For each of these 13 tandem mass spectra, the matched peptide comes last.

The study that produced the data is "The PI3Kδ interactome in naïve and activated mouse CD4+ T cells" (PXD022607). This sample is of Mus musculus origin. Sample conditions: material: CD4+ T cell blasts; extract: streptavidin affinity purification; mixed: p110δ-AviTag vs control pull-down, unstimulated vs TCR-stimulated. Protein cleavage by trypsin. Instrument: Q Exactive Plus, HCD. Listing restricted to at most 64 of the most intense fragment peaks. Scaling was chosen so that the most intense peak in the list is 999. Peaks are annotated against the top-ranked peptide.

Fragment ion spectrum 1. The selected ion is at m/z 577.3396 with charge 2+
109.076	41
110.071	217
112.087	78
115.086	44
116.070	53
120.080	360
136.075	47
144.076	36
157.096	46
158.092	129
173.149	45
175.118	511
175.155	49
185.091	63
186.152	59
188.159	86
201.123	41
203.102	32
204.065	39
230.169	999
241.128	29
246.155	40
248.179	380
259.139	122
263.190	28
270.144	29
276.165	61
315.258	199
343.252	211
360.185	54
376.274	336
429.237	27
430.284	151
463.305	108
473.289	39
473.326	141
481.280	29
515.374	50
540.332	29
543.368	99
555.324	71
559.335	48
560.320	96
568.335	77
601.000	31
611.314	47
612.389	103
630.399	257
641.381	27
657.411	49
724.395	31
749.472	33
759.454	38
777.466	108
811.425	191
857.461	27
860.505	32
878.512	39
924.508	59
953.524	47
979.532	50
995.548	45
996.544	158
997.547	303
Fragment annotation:
175.12	y1 +R
276.17	y2 +T
611.31	y5 +SFT
724.40	y6 +L
811.43	y7 +S
343.25	b1 +(+229.16)-I
430.28	b2 +S
543.37	b3 +L
630.40	b4 +S
777.47	b5 +F
878.51	b6 +T
158.09	y1-NH3
259.14	y2-NH3
360.19	y3-NH3
612.39	b4-H2O
759.45	b5-H2O
860.51	b6-H2O
315.26	a1
515.37	a3
749.47	a5
568.34	precursor-H2O^2+
185.09	int(TT-H2O)
201.12	int(SL)
203.10	int(TT)
112.09	imm. R-NH3
120.08	imm. F
230.17	whole tag
Top candidate: (+229.16)-ISLSFTTR
Estimated confidence: almost certain, 99%
Calculated mass: 1152.6706 Da; Precursor error: -5.1 ppm; Intensity explained: 58%

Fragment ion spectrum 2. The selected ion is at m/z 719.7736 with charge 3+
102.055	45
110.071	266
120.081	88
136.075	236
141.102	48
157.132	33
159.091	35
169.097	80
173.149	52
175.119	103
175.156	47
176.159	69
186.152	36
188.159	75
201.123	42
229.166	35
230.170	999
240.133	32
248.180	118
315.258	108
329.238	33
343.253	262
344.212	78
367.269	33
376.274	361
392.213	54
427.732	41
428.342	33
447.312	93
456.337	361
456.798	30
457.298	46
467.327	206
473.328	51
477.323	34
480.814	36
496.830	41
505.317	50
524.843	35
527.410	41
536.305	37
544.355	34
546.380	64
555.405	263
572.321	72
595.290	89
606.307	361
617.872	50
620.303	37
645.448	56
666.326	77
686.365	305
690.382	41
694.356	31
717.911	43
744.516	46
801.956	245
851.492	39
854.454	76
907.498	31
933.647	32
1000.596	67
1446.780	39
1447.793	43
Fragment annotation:
376.27	y1 +K(+229.16)
367.27	y2^2+ +K(+229.16)
933.65	y4 +SL
467.33	y4^2+
524.84	y5^2+ +D
617.87	y7^2+ +GE
717.91	y9^2+ +AE
801.96	y11^2+ +PA
851.49	y12^2+ +V
343.25	b1 +(+229.16)-L
456.34	b2 +L
555.41	b3 +V
315.26	a1
428.34	a2
527.41	a3
240.13	int(PAA)
102.06	imm. E
230.17	whole tag
Top candidate: (+229.16)-LLVPAAEGEDSLK(+229.16)K(+229.16)
Estimated confidence: almost certain, 99%
Calculated mass: 2156.3025 Da; Precursor error: -1.6 ppm; Intensity explained: 48%

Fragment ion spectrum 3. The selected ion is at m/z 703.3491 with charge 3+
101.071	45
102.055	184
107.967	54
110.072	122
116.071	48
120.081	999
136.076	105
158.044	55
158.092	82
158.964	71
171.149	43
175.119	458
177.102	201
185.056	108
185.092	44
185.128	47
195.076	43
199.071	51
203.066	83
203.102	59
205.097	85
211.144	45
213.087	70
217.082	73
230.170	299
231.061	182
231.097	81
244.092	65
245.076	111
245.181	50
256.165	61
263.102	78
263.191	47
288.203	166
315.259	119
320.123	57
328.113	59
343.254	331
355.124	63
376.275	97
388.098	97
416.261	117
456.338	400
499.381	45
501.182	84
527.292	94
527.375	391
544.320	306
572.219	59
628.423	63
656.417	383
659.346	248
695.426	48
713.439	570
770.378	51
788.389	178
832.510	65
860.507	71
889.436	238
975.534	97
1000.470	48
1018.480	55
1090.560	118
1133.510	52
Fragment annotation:
175.12	y1 +R
288.20	y2 +L
416.26	y3 +Q
544.32	y4 +Q
659.35	y5 +D
788.39	y6 +E
889.44	y7 +T
1018.48	y8 +E
1133.51	y9 +D
343.25	b1 +(+229.16)-L
456.34	b2 +L
527.38	b3 +A
656.42	b4 +E
713.44	b5 +G
860.51	b6 +F
975.53	b7 +D
1090.56	b8 +D
158.09	y1-NH3
527.29	y4-NH3
770.38	y6-H2O
1000.47	y8-H2O
695.43	b5-H2O
315.26	a1
499.38	a3
628.42	a4
832.51	a6
177.10	int(GF-CO)
185.13	int(LA)
203.07	int(DD-CO)
203.10	int(ET-CO)
205.10	int(GF)
213.09	int(ET-H2O)
217.08	int(DE-CO)
231.06	int(DD)
231.10	int(ET)
244.09	int(DQ)
245.08	int(DE)
263.10	int(FD)
320.12	int(GFD)
101.07	imm. Q
102.06	imm. E
120.08	imm. F
230.17	whole tag
Top candidate: (+229.16)-LLAEGFDDETEDQQLR
Estimated confidence: almost certain, 99%
Calculated mass: 2107.0272 Da; Precursor error: -0.8 ppm; Intensity explained: 84%

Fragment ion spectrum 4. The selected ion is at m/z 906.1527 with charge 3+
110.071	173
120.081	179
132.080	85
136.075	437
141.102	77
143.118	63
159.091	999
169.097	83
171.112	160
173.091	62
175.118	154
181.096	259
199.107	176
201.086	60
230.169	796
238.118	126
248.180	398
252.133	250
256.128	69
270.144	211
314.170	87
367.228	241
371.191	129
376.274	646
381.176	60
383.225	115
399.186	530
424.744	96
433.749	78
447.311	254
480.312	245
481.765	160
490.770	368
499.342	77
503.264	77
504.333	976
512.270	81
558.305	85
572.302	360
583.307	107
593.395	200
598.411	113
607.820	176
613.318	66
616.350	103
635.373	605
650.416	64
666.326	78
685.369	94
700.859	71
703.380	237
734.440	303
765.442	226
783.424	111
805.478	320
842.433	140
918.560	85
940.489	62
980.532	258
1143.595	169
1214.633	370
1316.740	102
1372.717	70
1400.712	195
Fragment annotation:
376.27	y1 +K(+229.16)
447.31	y2 +A
504.33	y3 +G
635.37	y4 +M
734.44	y5 +V
805.48	y6 +A
918.56	y7 +I
1316.74	y11
367.23	b1 +(+229.16)-H
480.31	b2 +L
593.40	b3 +L
650.42	b4 +G
765.44	b5 +D
383.23	b5^2+
433.75	b6^2+ +T
980.53	b7 +N
490.77	b7^2+
1143.60	b8 +Y
572.30	b8^2+
1214.63	b9 +A
607.82	b9^2+
1400.71	b10 +W
700.86	b10^2+
424.74	b6-H2O^2+
481.77	b7-H2O^2+
1372.72	a10
143.12	int(LG-CO)
171.11	int(LG)
173.09	int(TA)
181.10	int(PT-H2O)
199.11	int(PT)
201.09	int(AE)
252.13	int(PTA-H2O)
270.14	int(PTA)
314.17	int(AEI)
399.19	int(PTAE)
512.27	int(PTAEI)
583.31	int(PTAEIA)
110.07	imm. H
136.08	imm. Y
159.09	imm. W
230.17	whole tag
Top candidate: (+229.16)-HLLGDTNYAWPTAEIAVMGAK(+229.16)
Estimated confidence: almost certain, 99%
Calculated mass: 2715.4460 Da; Precursor error: -3.6 ppm; Intensity explained: 81%

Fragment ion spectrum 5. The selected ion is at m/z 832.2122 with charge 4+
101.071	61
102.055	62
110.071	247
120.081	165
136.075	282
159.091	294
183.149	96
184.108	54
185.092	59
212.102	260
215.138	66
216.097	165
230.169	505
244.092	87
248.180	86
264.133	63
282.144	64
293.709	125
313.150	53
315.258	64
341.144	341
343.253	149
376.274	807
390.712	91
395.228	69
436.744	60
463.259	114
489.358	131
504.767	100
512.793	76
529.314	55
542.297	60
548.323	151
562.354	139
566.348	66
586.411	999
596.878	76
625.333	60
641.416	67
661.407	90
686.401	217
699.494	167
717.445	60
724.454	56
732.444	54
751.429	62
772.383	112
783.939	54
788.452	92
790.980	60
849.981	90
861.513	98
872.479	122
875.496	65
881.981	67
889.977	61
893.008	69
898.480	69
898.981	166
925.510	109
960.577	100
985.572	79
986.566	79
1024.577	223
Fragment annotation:
376.27	y1 +K(+229.16)
489.36	y2 +I
586.41	y3 +P
293.71	y3^2+
699.49	y4 +L
343.25	b1 +(+229.16)-I
641.42	b4 +ANL
788.45	b5 +M(+15.99)
925.51	b6 +H
463.26	b6^2+
1024.58	b7 +V
512.79	b7^2+
898.48	b14^2+
724.45	b5-CH4SO
861.51	b6-CH4SO
960.58	b7-CH4SO
315.26	a1
184.11	int(PN-CO)
185.09	int(PS)
212.10	int(PN)
216.10	int(SQ)
244.09	int(NE)
264.13	int(PPS-H2O)
282.14	int(PPS)
341.14	int(EPN)
395.23	int(PPSL)
542.30	int(PPSLF)
101.07	imm. Q
102.06	imm. E
110.07	imm. H
120.08	imm. F
136.08	imm. Y
230.17	whole tag
Top candidate: (+229.16)-IANLM(+15.99)HVPPSLFTEPNEISQYLPIK(+229.16)
Estimated confidence: highly likely, 90%
Calculated mass: 3324.8198 Da; Precursor error: -0.0 ppm; Intensity explained: 67%

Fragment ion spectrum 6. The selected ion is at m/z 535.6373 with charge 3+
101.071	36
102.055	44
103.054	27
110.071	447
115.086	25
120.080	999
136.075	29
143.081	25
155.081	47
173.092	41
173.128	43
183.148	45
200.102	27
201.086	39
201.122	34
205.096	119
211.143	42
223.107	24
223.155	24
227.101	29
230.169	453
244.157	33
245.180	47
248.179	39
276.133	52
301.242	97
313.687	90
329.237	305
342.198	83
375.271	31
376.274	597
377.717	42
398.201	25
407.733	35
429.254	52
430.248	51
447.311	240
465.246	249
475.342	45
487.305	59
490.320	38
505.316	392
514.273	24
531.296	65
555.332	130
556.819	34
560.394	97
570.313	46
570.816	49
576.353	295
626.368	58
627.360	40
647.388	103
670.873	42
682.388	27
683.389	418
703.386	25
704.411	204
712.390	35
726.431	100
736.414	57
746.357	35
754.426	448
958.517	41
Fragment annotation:
376.27	y1 +K(+229.16)
505.32	y2 +E
576.35	y3 +A
647.39	y4 +A
704.41	y5 +G
329.24	b1 +(+229.16)-V
555.33	b3 +PE
626.37	b4 +A
683.39	b5 +G
754.43	b6 +A
958.52	b8 +FG
487.31	y2-H2O
244.16	y2-H2O^2+
736.41	b6-H2O
301.24	a1
726.43	a6
115.09	int(AA-CO)
143.08	int(AA)
173.09	int(EA-CO)
200.10	int(AGA)
201.09	int(EA)
205.10	int(FG)
227.10	int(PE)
276.13	int(GAF)
102.06	imm. E
120.08	imm. F
230.17	whole tag
Top candidate: (+229.16)-VPEAGAFGAAEK(+229.16)
Estimated confidence: almost certain, 99%
Calculated mass: 1603.8976 Da; Precursor error: -4.7 ppm; Intensity explained: 68%

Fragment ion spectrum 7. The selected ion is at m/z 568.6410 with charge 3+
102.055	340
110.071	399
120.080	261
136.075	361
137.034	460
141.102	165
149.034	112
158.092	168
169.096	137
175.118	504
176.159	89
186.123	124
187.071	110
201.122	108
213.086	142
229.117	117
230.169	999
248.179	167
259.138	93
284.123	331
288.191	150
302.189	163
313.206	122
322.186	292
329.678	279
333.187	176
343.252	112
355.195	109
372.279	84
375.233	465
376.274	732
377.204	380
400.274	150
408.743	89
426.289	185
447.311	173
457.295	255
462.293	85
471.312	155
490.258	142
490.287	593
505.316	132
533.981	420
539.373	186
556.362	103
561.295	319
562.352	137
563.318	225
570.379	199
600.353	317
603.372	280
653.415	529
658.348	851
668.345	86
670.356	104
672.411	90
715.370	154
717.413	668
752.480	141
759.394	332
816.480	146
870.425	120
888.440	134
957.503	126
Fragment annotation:
175.12	y1 +R
375.23	y3 +VT
490.26	y4 +D
561.30	y5 +A
658.35	y6 +P
329.68	y6^2+
759.39	y7 +T
888.44	y8 +E
377.20	b1 +(+229.16)-M(+15.99)
490.29	b2 +L
603.37	b3 +L
717.41	b4 +N
816.48	b5 +V
158.09	y1-NH3
259.14	y2-NH3
870.43	y8-H2O
426.29	b2-CH4SO
539.37	b3-CH4SO
653.42	b4-CH4SO
752.48	b5-CH4SO
462.29	a2
284.12	int(PAD)
102.06	imm. E
230.17	whole tag
Top candidate: (+229.16)-M(+15.99)LLNVETPADVTR
Estimated confidence: almost certain, 99%
Calculated mass: 1702.9127 Da; Precursor error: -6.7 ppm; Intensity explained: 52%

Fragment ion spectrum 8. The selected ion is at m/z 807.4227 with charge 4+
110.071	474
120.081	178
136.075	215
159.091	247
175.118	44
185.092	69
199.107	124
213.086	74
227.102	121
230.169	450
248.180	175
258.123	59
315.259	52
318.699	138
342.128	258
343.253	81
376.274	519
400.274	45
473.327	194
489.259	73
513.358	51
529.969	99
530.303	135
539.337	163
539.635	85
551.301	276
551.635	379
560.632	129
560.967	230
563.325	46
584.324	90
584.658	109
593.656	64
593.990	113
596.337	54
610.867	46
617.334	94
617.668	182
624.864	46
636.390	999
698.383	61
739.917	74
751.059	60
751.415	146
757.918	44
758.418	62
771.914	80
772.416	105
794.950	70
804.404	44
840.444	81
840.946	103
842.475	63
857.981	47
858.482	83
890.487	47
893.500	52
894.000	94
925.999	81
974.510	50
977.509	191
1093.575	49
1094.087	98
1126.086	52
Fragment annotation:
376.27	y1 +K(+229.16)
539.34	y2 +Y
636.39	y3 +P
318.70	y3^2+
751.42	y4 +D
977.51	y6 +PE
489.26	y6^2+
343.25	b1 +(+229.16)-I
400.27	b2 +G
513.36	b3 +L
842.48	b6 +AEE
624.86	b9^2+ +IRH
698.38	b10^2+ +M(+15.99)
771.91	b11^2+ +F
840.44	b12^2+ +H
560.63	b12^3+
593.66	b13^3+ +V
617.33	b14^3+ +A
315.26	a1
185.09	int(DP-CO)
199.11	int(PE-CO)
213.09	int(DP)
227.10	int(PE)
258.12	int(AW)
342.13	int(DPE)
110.07	imm. H
120.08	imm. F
136.08	imm. Y
159.09	imm. W
230.17	whole tag
560.97	b12^3+ isotope
593.99	b13^3+ isotope
617.67	b14^3+ isotope
772.42	b11^2+ isotope
840.95	b12^2+ isotope
Top candidate: (+229.16)-IGLAEEIRHM(+15.99)FHVAWVDPEDPYK(+229.16)
Estimated confidence: almost certain, 99%
Calculated mass: 3225.6687 Da; Precursor error: -2.2 ppm; Intensity explained: 69%

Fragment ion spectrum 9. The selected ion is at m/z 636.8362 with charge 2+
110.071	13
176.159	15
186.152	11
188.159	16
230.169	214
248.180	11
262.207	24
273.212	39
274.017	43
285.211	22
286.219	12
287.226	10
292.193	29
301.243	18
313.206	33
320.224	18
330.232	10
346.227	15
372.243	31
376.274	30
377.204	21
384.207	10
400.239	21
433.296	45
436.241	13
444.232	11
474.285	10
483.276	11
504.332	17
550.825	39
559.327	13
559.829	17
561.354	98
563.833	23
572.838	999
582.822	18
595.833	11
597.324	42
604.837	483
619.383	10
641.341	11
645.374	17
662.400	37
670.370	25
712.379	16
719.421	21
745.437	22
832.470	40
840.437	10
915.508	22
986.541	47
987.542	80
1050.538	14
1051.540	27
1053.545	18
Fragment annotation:
376.27	y1 +K(+229.16)
433.30	y2 +G
504.33	y3 +A
561.35	y4 +G
662.40	y5 +T
377.20	b1 +(+229.16)-M(+15.99)
645.37	y5-NH3
745.44	y6-CH4SO
832.47	y7-CH4SO
400.24	b2-CH4SO
436.24	a2
604.84	precursor-CH4SO^2+
230.17	whole tag
Top candidate: (+229.16)-M(+15.99)SM(+15.99)TGAGK(+229.16)
Estimated confidence: highly likely, 90%
Calculated mass: 1271.6619 Da; Precursor error: -3.2 ppm; Intensity explained: 36%

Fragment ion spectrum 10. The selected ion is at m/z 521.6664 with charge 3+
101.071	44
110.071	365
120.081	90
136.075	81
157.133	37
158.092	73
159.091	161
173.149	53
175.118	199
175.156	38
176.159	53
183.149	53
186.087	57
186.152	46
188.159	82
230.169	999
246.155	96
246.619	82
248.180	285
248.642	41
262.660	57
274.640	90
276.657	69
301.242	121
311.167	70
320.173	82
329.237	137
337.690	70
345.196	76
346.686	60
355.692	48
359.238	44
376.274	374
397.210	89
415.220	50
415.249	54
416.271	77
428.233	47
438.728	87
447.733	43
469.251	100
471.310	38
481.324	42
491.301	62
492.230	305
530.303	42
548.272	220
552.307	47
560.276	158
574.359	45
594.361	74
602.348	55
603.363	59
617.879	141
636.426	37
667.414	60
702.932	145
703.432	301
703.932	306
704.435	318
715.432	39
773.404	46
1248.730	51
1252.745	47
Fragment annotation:
376.27	y1 +K(+229.16)
491.30	y2 +D
246.16	y2^2+
481.32	y4^2+ +IK(+229.16)
574.36	y5^2+ +W
617.88	y6^2+ +S
329.24	b1 +(+229.16)-V
416.27	b2 +S
602.35	b3 +W
715.43	b4 +I
594.36	b6^2+ +K(+229.16)D
301.24	a1
159.09	imm. W
230.17	whole tag
Top candidate: (+229.16)-VSWIK(+229.16)DK(+229.16)
Estimated confidence: almost certain, 99%
Calculated mass: 1561.9800 Da; Precursor error: -1.7 ppm; Intensity explained: 33%

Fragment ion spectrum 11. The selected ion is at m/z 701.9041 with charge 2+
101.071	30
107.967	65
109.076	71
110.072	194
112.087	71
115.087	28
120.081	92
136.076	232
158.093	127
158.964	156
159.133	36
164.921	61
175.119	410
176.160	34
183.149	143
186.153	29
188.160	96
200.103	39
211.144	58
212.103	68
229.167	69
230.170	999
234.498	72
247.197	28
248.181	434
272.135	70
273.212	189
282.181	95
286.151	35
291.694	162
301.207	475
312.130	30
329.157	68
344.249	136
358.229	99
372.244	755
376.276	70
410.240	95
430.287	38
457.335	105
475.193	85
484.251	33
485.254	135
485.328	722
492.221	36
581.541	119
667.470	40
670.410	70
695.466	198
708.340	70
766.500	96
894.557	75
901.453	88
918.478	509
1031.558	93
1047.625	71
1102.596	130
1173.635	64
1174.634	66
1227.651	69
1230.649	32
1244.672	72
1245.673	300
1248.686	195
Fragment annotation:
175.12	y1 +R
708.34	y6
918.48	y8 +PI
1031.56	y9 +L
1102.60	y10 +A
301.21	b1 +(+229.16)-A
372.24	b2 +A
485.33	b3 +L
695.47	b5 +PI
766.50	b6 +A
894.56	b7 +Q
158.09	y1-NH3
272.14	y2-NH3
329.16	y3-NH3
492.22	y4-NH3
901.45	y8-NH3
273.21	a1
344.25	a2
457.34	a3
667.47	a5
183.15	int(LP-CO)
200.10	int(AQ)
211.14	int(LP)
282.18	int(ALP)
410.24	int(PIAQ)
101.07	imm. Q
112.09	imm. R-NH3
136.08	imm. Y
230.17	whole tag
Top candidate: (+229.16)-AALPIAQYGNR
Estimated confidence: almost certain, 99%
Calculated mass: 1401.7931 Da; Precursor error: +0.4 ppm; Intensity explained: 65%

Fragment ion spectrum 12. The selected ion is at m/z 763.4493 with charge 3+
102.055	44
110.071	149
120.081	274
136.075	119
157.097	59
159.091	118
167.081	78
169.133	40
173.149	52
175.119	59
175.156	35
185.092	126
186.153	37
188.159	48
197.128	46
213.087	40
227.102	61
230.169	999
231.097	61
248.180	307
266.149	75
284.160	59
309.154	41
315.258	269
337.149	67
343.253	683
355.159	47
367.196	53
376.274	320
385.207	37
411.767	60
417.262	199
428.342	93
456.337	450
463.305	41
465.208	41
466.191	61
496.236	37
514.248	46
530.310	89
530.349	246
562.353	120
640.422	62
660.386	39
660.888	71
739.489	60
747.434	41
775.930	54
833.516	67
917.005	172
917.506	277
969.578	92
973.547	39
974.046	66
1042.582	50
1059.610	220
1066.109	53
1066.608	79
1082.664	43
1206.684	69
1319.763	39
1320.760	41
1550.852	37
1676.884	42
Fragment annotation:
376.27	y1 +K(+229.16)
530.35	y3 +PG
833.52	y5 +FR
417.26	y5^2+
1059.61	y7 +PE
530.31	y7^2+
1206.68	y8 +F
1319.76	y9 +L
660.39	y9^2+
917.01	y14^2+
973.55	y15^2+ +L
343.25	b1 +(+229.16)-L
456.34	b2 +L
640.42	b4 +PS
739.49	b5 +V
969.58	b7 +TE
1082.66	b8 +L
1042.58	y7-NH3
315.26	a1
428.34	a2
157.10	int(PS-CO)
167.08	int(PS-H2O)
185.09	int(PS)
213.09	int(TE-H2O)
227.10	int(PE)
231.10	int(TE)
266.15	int(PSV-H2O)
284.16	int(PSV)
385.21	int(PSVT)
514.25	int(PSVTE)
102.06	imm. E
120.08	imm. F
230.17	whole tag
917.51	y14^2+ isotope
974.05	y15^2+ isotope
1320.76	y9 isotope
Top candidate: (+229.16)-LLPSVTELFPEFRPGK(+229.16)
Estimated confidence: almost certain, 99%
Calculated mass: 2287.3346 Da; Precursor error: -3.7 ppm; Intensity explained: 74%

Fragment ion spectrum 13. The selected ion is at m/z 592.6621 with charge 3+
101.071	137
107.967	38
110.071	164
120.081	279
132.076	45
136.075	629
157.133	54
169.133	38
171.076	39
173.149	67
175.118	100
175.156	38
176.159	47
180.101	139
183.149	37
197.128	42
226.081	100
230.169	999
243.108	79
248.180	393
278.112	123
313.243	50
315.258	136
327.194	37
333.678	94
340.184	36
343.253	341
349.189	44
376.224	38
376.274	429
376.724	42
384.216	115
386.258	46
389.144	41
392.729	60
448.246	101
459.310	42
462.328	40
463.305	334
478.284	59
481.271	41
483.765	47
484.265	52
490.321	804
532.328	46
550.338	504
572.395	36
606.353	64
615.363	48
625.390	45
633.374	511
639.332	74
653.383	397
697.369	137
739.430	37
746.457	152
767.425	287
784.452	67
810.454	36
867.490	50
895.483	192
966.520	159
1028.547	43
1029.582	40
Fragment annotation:
376.27	y1 +K(+229.16)
463.31	y2 +S
550.34	y3 +S
697.37	y4 +M(+15.99)
349.19	y4^2+
810.45	y5 +I
343.25	b1 +(+229.16)-I
490.32	b2 +F
653.38	b3 +Y
767.43	b4 +N
895.48	b5 +Q
966.52	b6 +A
532.33	y3-H2O
633.37	y4-CH4SO
340.18	y4-H2O^2+
746.46	y5-CH4SO
315.26	a1
462.33	a2
625.39	a3
739.43	a4
867.49	a5
243.11	int(NQ)
278.11	int(YN)
101.07	imm. Q
120.08	imm. F
136.08	imm. Y
230.17	whole tag
Top candidate: (+229.16)-IFYNQAIM(+15.99)SSK(+229.16)
Estimated confidence: almost certain, 99%
Calculated mass: 1774.9693 Da; Precursor error: -2.7 ppm; Intensity explained: 73%